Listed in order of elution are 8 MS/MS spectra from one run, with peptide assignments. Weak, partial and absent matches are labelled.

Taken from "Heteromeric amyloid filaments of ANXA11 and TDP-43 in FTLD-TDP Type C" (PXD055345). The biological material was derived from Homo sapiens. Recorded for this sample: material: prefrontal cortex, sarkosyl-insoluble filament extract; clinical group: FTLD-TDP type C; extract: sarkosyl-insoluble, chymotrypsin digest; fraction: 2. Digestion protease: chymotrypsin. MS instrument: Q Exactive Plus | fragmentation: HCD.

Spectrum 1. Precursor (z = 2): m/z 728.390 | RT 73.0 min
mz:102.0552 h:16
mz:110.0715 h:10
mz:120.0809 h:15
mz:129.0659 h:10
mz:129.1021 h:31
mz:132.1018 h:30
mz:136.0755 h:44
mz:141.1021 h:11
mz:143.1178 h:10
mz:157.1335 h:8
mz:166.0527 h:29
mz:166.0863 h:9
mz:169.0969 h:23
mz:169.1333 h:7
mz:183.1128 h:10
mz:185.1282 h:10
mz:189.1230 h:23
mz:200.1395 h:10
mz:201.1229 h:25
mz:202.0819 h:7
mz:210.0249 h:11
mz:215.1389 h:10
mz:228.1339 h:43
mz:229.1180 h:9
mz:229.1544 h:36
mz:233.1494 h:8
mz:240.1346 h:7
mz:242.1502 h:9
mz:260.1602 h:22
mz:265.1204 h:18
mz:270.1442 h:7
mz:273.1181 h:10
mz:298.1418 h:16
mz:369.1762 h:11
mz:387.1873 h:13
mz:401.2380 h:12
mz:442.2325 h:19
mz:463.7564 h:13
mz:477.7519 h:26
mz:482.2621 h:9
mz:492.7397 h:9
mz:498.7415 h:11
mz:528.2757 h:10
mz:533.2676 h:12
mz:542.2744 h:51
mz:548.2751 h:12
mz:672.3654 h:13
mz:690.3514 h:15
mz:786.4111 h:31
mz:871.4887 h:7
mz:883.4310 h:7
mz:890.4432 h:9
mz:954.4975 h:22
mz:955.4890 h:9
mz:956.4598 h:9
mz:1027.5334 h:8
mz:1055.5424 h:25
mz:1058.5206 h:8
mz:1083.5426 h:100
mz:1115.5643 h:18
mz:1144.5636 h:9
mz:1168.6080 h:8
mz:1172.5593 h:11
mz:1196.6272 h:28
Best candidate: VTRVSEGGPAEIAGL
Probability correct: 99%
Fragment matches:
mz:102.0552 h:16 ion:immonium E
mz:110.0715 h:10 ion:?
mz:120.0809 h:15 ion:?
mz:129.0659 h:10 ion:?
mz:129.1021 h:31 ion:?
mz:132.1018 h:30 ion:y1
mz:136.0755 h:44 ion:?
mz:141.1021 h:11 ion:?
mz:143.1178 h:10 ion:?
mz:157.1335 h:8 ion:?
mz:166.0527 h:29 ion:?
mz:166.0863 h:9 ion:?
mz:169.0969 h:23 ion:?
mz:169.1333 h:7 ion:?
mz:183.1128 h:10 ion:b2-H2O
mz:185.1282 h:10 ion:?
mz:189.1230 h:23 ion:y2
mz:200.1395 h:10 ion:?
mz:201.1229 h:25 ion:b2
mz:202.0819 h:7 ion:?
mz:210.0249 h:11 ion:?
mz:215.1389 h:10 ion:?
mz:228.1339 h:43 ion:?
mz:229.1180 h:9 ion:?
mz:229.1544 h:36 ion:?
mz:233.1494 h:8 ion:?
mz:240.1346 h:7 ion:?
mz:242.1502 h:9 ion:y3-H2O
mz:260.1602 h:22 ion:y3
mz:265.1204 h:18 ion:?
mz:270.1442 h:7 ion:?
mz:273.1181 h:10 ion:?
mz:298.1418 h:16 ion:PAE internal
mz:369.1762 h:11 ion:?
mz:387.1873 h:13 ion:?
mz:401.2380 h:12 ion:?
mz:442.2325 h:19 ion:b9++
mz:463.7564 h:13 ion:?
mz:477.7519 h:26 ion:b10++
mz:482.2621 h:9 ion:PAEIA internal
mz:492.7397 h:9 ion:?
mz:498.7415 h:11 ion:?
mz:528.2757 h:10 ion:?
mz:533.2676 h:12 ion:b11-H2O++
mz:542.2744 h:51 ion:b11++
mz:548.2751 h:12 ion:?
mz:672.3654 h:13 ion:b6
mz:690.3514 h:15 ion:?
mz:786.4111 h:31 ion:b8
mz:871.4887 h:7 ion:?
mz:883.4310 h:7 ion:?
mz:890.4432 h:9 ion:?
mz:954.4975 h:22 ion:b10
mz:955.4890 h:9 ion:?
mz:956.4598 h:9 ion:?
mz:1027.5334 h:8 ion:?
mz:1055.5424 h:25 ion:a11
mz:1058.5206 h:8 ion:?
mz:1083.5426 h:100 ion:b11
mz:1115.5643 h:18 ion:?
mz:1144.5636 h:9 ion:?
mz:1168.6080 h:8 ion:?
mz:1172.5593 h:11 ion:?
mz:1196.6272 h:28 ion:b12

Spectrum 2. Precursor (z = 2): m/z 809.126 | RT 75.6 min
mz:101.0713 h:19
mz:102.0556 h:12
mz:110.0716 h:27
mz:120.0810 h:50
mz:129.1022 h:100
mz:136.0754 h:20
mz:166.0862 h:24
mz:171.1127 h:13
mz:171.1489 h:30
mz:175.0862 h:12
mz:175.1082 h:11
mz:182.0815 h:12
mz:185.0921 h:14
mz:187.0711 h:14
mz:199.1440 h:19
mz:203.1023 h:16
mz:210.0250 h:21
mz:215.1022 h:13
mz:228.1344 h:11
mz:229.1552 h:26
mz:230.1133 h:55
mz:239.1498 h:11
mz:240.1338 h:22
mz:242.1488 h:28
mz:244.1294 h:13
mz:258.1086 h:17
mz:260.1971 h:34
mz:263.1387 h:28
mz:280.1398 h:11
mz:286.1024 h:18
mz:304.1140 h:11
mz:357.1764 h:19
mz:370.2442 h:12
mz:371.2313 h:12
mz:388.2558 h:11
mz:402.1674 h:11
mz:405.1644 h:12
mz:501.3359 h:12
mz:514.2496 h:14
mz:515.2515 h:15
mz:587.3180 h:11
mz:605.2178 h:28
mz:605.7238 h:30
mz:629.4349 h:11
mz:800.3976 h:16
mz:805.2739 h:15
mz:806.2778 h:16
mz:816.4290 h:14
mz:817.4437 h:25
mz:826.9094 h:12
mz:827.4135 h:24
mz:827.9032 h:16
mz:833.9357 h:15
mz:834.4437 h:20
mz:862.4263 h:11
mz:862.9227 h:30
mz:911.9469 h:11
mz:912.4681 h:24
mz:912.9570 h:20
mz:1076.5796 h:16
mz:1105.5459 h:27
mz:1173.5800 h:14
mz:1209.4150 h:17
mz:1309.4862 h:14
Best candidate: no peptide assigned

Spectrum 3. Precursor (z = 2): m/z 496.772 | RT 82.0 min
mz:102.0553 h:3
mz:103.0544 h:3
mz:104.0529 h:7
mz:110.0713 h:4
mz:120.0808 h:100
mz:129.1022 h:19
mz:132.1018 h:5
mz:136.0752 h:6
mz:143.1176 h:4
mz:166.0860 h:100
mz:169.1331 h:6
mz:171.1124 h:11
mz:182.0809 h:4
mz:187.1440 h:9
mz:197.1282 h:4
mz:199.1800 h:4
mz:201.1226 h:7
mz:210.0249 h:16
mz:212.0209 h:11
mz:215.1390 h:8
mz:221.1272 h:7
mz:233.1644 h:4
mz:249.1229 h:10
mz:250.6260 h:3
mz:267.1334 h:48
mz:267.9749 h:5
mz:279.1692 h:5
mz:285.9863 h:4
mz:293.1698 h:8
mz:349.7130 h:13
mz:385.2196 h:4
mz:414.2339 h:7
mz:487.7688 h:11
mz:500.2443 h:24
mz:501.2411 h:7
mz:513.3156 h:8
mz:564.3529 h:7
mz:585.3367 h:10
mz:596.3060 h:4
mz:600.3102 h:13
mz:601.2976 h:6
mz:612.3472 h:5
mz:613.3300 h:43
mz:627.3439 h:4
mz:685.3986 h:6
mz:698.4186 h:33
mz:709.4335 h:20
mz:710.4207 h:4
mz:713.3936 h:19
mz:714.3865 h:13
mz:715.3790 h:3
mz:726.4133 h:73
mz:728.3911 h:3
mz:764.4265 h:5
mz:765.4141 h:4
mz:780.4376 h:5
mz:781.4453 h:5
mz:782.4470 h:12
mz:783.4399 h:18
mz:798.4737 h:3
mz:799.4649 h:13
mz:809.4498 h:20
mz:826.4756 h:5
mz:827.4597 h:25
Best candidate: VERDILTF
Probability correct: 95%
Fragment matches:
mz:102.0553 h:3 ion:immonium E
mz:103.0544 h:3 ion:?
mz:104.0529 h:7 ion:?
mz:110.0713 h:4 ion:?
mz:120.0808 h:100 ion:immonium F
mz:129.1022 h:19 ion:?
mz:132.1018 h:5 ion:?
mz:136.0752 h:6 ion:?
mz:143.1176 h:4 ion:?
mz:166.0860 h:100 ion:y1
mz:169.1331 h:6 ion:?
mz:171.1124 h:11 ion:?
mz:182.0809 h:4 ion:?
mz:187.1440 h:9 ion:LT-CO internal
mz:197.1282 h:4 ion:LT-H2O internal
mz:199.1800 h:4 ion:?
mz:201.1226 h:7 ion:a2
mz:210.0249 h:16 ion:?
mz:212.0209 h:11 ion:?
mz:215.1390 h:8 ion:LT internal
mz:221.1272 h:7 ion:?
mz:233.1644 h:4 ion:?
mz:249.1229 h:10 ion:y2-H2O
mz:250.6260 h:3 ion:b4++
mz:267.1334 h:48 ion:y2
mz:267.9749 h:5 ion:?
mz:279.1692 h:5 ion:?
mz:285.9863 h:4 ion:?
mz:293.1698 h:8 ion:?
mz:349.7130 h:13 ion:?
mz:385.2196 h:4 ion:b3
mz:414.2339 h:7 ion:b7++
mz:487.7688 h:11 ion:parent-H2O++
mz:500.2443 h:24 ion:b4
mz:501.2411 h:7 ion:?
mz:513.3156 h:8 ion:?
mz:564.3529 h:7 ion:?
mz:585.3367 h:10 ion:a5
mz:596.3060 h:4 ion:b5-NH3
mz:600.3102 h:13 ion:?
mz:601.2976 h:6 ion:?
mz:612.3472 h:5 ion:?
mz:613.3300 h:43 ion:b5
mz:627.3439 h:4 ion:?
mz:685.3986 h:6 ion:?
mz:698.4186 h:33 ion:a6
mz:709.4335 h:20 ion:?
mz:710.4207 h:4 ion:?
mz:713.3936 h:19 ion:?
mz:714.3865 h:13 ion:?
mz:715.3790 h:3 ion:?
mz:726.4133 h:73 ion:b6
mz:728.3911 h:3 ion:?
mz:764.4265 h:5 ion:y6
mz:765.4141 h:4 ion:?
mz:780.4376 h:5 ion:?
mz:781.4453 h:5 ion:?
mz:782.4470 h:12 ion:?
mz:783.4399 h:18 ion:?
mz:798.4737 h:3 ion:?
mz:799.4649 h:13 ion:a7
mz:809.4498 h:20 ion:b7-H2O
mz:826.4756 h:5 ion:?
mz:827.4597 h:25 ion:b7

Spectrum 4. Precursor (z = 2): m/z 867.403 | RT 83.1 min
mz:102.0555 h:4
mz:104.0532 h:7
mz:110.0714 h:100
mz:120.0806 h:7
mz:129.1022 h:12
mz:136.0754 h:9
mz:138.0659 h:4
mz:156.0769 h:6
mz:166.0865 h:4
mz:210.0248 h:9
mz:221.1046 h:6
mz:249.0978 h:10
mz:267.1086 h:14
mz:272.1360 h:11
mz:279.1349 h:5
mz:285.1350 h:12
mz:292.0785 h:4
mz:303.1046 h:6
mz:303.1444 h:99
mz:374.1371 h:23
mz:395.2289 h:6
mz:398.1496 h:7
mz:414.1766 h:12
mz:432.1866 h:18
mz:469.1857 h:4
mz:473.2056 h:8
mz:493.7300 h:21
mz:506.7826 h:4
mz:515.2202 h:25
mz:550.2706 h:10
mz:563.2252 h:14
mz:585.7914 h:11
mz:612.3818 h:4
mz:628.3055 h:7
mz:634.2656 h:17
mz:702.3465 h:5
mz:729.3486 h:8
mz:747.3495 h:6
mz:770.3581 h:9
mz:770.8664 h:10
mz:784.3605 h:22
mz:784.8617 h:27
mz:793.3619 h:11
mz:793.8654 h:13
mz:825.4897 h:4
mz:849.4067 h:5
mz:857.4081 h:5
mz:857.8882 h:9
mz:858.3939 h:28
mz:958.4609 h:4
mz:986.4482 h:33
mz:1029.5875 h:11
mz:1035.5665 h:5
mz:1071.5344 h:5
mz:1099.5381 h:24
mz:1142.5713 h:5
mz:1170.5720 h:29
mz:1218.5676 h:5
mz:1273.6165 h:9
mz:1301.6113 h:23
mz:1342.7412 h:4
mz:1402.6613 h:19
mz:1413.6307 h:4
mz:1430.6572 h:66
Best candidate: none found

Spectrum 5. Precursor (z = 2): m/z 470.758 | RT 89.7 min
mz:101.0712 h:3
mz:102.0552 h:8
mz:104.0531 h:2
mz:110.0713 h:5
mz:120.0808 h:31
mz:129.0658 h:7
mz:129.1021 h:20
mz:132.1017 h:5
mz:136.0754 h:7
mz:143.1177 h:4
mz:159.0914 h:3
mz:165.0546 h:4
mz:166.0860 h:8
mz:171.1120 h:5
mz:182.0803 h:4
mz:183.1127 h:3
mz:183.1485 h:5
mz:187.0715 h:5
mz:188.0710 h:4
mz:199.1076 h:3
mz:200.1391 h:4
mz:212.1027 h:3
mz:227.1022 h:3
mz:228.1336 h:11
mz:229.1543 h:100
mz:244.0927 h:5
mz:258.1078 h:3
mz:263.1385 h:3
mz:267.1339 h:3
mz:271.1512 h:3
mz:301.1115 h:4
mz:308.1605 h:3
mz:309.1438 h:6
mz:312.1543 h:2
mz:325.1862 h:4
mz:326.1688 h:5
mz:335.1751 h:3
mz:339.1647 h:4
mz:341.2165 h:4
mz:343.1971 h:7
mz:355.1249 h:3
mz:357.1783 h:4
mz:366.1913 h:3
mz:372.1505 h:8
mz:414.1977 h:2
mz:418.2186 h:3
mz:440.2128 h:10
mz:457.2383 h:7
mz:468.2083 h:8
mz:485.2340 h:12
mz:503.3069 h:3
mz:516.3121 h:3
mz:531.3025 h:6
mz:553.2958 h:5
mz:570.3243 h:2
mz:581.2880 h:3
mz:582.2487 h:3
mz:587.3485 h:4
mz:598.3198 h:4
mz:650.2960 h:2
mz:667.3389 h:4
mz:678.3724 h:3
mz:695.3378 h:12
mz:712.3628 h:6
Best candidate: AGENILNPL
Probability correct: 99%
Fragment matches:
mz:101.0712 h:3 ion:a2
mz:102.0552 h:8 ion:immonium E
mz:104.0531 h:2 ion:?
mz:110.0713 h:5 ion:?
mz:120.0808 h:31 ion:?
mz:129.0658 h:7 ion:b2
mz:129.1021 h:20 ion:?
mz:132.1017 h:5 ion:y1
mz:136.0754 h:7 ion:?
mz:143.1177 h:4 ion:?
mz:159.0914 h:3 ion:?
mz:165.0546 h:4 ion:?
mz:166.0860 h:8 ion:?
mz:171.1120 h:5 ion:?
mz:182.0803 h:4 ion:?
mz:183.1127 h:3 ion:?
mz:183.1485 h:5 ion:?
mz:187.0715 h:5 ion:GE internal
mz:188.0710 h:4 ion:?
mz:199.1076 h:3 ion:?
mz:200.1391 h:4 ion:NI-CO internal
mz:212.1027 h:3 ion:NP internal
mz:227.1022 h:3 ion:?
mz:228.1336 h:11 ion:NI internal
mz:229.1543 h:100 ion:y2
mz:244.0927 h:5 ion:EN internal
mz:258.1078 h:3 ion:b3
mz:263.1385 h:3 ion:?
mz:267.1339 h:3 ion:?
mz:271.1512 h:3 ion:?
mz:301.1115 h:4 ion:GEN internal
mz:308.1605 h:3 ion:?
mz:309.1438 h:6 ion:?
mz:312.1543 h:2 ion:?
mz:325.1862 h:4 ion:y3-H2O
mz:326.1688 h:5 ion:y3-NH3
mz:335.1751 h:3 ion:?
mz:339.1647 h:4 ion:ENI-H2O internal
mz:341.2165 h:4 ion:NIL internal
mz:343.1971 h:7 ion:y3
mz:355.1249 h:3 ion:b4-NH3
mz:357.1783 h:4 ion:ENI internal
mz:366.1913 h:3 ion:?
mz:372.1505 h:8 ion:b4
mz:414.1977 h:2 ion:GENI internal
mz:418.2186 h:3 ion:?
mz:440.2128 h:10 ion:?
mz:457.2383 h:7 ion:a5
mz:468.2083 h:8 ion:b5-NH3
mz:485.2340 h:12 ion:b5
mz:503.3069 h:3 ion:?
mz:516.3121 h:3 ion:?
mz:531.3025 h:6 ion:?
mz:553.2958 h:5 ion:?
mz:570.3243 h:2 ion:a6
mz:581.2880 h:3 ion:b6-NH3
mz:582.2487 h:3 ion:?
mz:587.3485 h:4 ion:?
mz:598.3198 h:4 ion:b6
mz:650.2960 h:2 ion:?
mz:667.3389 h:4 ion:?
mz:678.3724 h:3 ion:?
mz:695.3378 h:12 ion:b7-NH3
mz:712.3628 h:6 ion:b7

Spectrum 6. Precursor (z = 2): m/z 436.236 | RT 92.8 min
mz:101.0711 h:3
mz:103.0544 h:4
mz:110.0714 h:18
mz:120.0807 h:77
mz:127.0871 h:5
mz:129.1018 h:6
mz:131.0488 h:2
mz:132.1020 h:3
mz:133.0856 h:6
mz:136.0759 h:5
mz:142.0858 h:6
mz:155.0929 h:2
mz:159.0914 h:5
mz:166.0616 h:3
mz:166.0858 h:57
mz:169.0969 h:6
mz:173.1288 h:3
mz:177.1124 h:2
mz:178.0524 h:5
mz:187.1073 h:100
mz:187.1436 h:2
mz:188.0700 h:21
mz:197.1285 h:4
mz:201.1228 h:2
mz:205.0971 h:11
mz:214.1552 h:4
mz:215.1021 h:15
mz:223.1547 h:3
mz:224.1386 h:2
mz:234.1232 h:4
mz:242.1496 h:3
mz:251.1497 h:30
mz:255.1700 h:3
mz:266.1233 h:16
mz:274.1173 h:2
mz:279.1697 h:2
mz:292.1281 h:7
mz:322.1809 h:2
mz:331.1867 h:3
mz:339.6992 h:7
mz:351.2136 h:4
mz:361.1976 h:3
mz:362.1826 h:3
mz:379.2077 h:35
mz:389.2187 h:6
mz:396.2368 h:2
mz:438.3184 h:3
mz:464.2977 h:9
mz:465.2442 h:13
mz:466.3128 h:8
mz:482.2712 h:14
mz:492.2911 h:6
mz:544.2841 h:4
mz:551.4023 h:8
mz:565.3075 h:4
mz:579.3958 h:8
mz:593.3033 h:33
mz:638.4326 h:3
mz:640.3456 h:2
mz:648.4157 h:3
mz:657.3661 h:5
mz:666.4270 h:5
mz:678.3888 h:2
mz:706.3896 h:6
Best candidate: DVLHQIF
Probability correct: 85%
Fragment matches:
mz:101.0711 h:3 ion:immonium Q
mz:103.0544 h:4 ion:?
mz:110.0714 h:18 ion:immonium H
mz:120.0807 h:77 ion:immonium F
mz:127.0871 h:5 ion:?
mz:129.1018 h:6 ion:?
mz:131.0488 h:2 ion:?
mz:132.1020 h:3 ion:?
mz:133.0856 h:6 ion:?
mz:136.0759 h:5 ion:?
mz:142.0858 h:6 ion:?
mz:155.0929 h:2 ion:?
mz:159.0914 h:5 ion:?
mz:166.0616 h:3 ion:?
mz:166.0858 h:57 ion:y1
mz:169.0969 h:6 ion:?
mz:173.1288 h:3 ion:?
mz:177.1124 h:2 ion:?
mz:178.0524 h:5 ion:?
mz:187.1073 h:100 ion:a2
mz:187.1436 h:2 ion:?
mz:188.0700 h:21 ion:?
mz:197.1285 h:4 ion:?
mz:201.1228 h:2 ion:?
mz:205.0971 h:11 ion:?
mz:214.1552 h:4 ion:QI-CO internal
mz:215.1021 h:15 ion:b2
mz:223.1547 h:3 ion:LH-CO internal
mz:224.1386 h:2 ion:?
mz:234.1232 h:4 ion:?
mz:242.1496 h:3 ion:QI internal
mz:251.1497 h:30 ion:LH internal
mz:255.1700 h:3 ion:?
mz:266.1233 h:16 ion:HQ internal
mz:274.1173 h:2 ion:?
mz:279.1697 h:2 ion:y2
mz:292.1281 h:7 ion:?
mz:322.1809 h:2 ion:?
mz:331.1867 h:3 ion:?
mz:339.6992 h:7 ion:?
mz:351.2136 h:4 ion:?
mz:361.1976 h:3 ion:?
mz:362.1826 h:3 ion:?
mz:379.2077 h:35 ion:LHQ internal
mz:389.2187 h:6 ion:y3-H2O
mz:396.2368 h:2 ion:?
mz:438.3184 h:3 ion:?
mz:464.2977 h:9 ion:?
mz:465.2442 h:13 ion:b4
mz:466.3128 h:8 ion:?
mz:482.2712 h:14 ion:?
mz:492.2911 h:6 ion:LHQI internal
mz:544.2841 h:4 ion:y4
mz:551.4023 h:8 ion:?
mz:565.3075 h:4 ion:a5
mz:579.3958 h:8 ion:?
mz:593.3033 h:33 ion:b5
mz:638.4326 h:3 ion:?
mz:640.3456 h:2 ion:y5-NH3
mz:648.4157 h:3 ion:?
mz:657.3661 h:5 ion:y5
mz:666.4270 h:5 ion:?
mz:678.3888 h:2 ion:a6
mz:706.3896 h:6 ion:b6

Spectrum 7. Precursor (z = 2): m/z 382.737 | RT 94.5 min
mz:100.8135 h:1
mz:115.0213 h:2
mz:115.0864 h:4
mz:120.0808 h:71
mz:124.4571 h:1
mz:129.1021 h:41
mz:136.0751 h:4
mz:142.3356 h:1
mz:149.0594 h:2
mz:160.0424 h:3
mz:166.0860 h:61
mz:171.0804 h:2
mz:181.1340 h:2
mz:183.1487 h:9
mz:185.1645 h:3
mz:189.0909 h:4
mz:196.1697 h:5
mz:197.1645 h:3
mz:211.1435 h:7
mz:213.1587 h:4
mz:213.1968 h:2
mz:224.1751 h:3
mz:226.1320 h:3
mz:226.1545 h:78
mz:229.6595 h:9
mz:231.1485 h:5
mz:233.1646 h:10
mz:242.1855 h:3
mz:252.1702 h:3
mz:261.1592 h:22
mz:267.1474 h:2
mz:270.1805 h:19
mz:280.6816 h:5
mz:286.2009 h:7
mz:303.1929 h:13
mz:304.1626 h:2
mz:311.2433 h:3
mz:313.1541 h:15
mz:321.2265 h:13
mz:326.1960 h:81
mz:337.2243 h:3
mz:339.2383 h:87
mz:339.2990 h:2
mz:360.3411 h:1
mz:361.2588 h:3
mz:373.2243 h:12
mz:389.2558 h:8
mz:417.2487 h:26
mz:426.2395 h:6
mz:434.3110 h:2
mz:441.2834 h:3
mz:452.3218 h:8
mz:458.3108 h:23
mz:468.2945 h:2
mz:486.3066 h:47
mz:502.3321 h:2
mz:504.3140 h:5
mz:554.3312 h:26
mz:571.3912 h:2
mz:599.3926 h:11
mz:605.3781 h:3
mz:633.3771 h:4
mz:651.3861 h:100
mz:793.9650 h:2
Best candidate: none found

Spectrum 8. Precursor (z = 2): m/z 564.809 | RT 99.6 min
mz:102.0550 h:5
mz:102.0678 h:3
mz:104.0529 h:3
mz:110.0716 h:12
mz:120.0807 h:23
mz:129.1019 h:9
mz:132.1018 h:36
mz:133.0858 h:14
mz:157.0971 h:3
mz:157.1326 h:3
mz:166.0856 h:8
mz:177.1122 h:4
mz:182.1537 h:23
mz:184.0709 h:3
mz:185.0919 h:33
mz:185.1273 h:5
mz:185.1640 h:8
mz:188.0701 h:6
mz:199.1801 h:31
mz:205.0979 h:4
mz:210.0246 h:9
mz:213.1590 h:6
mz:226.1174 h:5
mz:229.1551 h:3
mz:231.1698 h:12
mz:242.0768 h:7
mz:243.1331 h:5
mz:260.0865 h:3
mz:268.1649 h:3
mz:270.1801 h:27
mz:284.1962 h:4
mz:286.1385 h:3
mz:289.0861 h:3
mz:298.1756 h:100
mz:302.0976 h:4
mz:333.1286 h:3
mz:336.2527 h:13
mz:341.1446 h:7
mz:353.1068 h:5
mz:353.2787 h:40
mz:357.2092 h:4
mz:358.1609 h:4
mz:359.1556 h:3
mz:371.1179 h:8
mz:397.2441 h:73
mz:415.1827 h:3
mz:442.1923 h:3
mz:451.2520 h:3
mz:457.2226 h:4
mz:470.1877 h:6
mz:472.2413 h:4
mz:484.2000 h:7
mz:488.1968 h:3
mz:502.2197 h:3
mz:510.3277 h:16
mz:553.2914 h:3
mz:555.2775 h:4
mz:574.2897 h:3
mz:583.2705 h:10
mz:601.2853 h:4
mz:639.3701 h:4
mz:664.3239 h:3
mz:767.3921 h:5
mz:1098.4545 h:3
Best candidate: (ac)-AALVLEDGSVL
Probability correct: 98%
Fragment matches:
mz:102.0550 h:5 ion:immonium E
mz:102.0678 h:3 ion:?
mz:104.0529 h:3 ion:?
mz:110.0716 h:12 ion:?
mz:120.0807 h:23 ion:?
mz:129.1019 h:9 ion:?
mz:132.1018 h:36 ion:y1
mz:133.0858 h:14 ion:?
mz:157.0971 h:3 ion:a2
mz:157.1326 h:3 ion:AL-CO internal
mz:166.0856 h:8 ion:?
mz:177.1122 h:4 ion:?
mz:182.1537 h:23 ion:?
mz:184.0709 h:3 ion:?
mz:185.0919 h:33 ion:b2
mz:185.1273 h:5 ion:AL internal
mz:185.1640 h:8 ion:?
mz:188.0701 h:6 ion:?
mz:199.1801 h:31 ion:?
mz:205.0979 h:4 ion:?
mz:210.0246 h:9 ion:?
mz:213.1590 h:6 ion:y2-H2O
mz:226.1174 h:5 ion:?
mz:229.1551 h:3 ion:?
mz:231.1698 h:12 ion:y2
mz:242.0768 h:7 ion:DGS-H2O internal
mz:243.1331 h:5 ion:LE internal
mz:260.0865 h:3 ion:DGS internal
mz:268.1649 h:3 ion:?
mz:270.1801 h:27 ion:a3
mz:284.1962 h:4 ion:ALV internal
mz:286.1385 h:3 ion:?
mz:289.0861 h:3 ion:?
mz:298.1756 h:100 ion:b3
mz:302.0976 h:4 ion:EDG internal
mz:333.1286 h:3 ion:?
mz:336.2527 h:13 ion:?
mz:341.1446 h:7 ion:?
mz:353.1068 h:5 ion:?
mz:353.2787 h:40 ion:?
mz:357.2092 h:4 ion:y4-H2O
mz:358.1609 h:4 ion:LED internal
mz:359.1556 h:3 ion:DGSV internal
mz:371.1179 h:8 ion:?
mz:397.2441 h:73 ion:b4
mz:415.1827 h:3 ion:LEDG internal
mz:442.1923 h:3 ion:?
mz:451.2520 h:3 ion:?
mz:457.2226 h:4 ion:?
mz:470.1877 h:6 ion:?
mz:472.2413 h:4 ion:y5-H2O
mz:484.2000 h:7 ion:?
mz:488.1968 h:3 ion:?
mz:502.2197 h:3 ion:?
mz:510.3277 h:16 ion:b5
mz:553.2914 h:3 ion:?
mz:555.2775 h:4 ion:?
mz:574.2897 h:3 ion:?
mz:583.2705 h:10 ion:?
mz:601.2853 h:4 ion:y6-H2O
mz:639.3701 h:4 ion:b6
mz:664.3239 h:3 ion:?
mz:767.3921 h:5 ion:?
mz:1098.4545 h:3 ion:?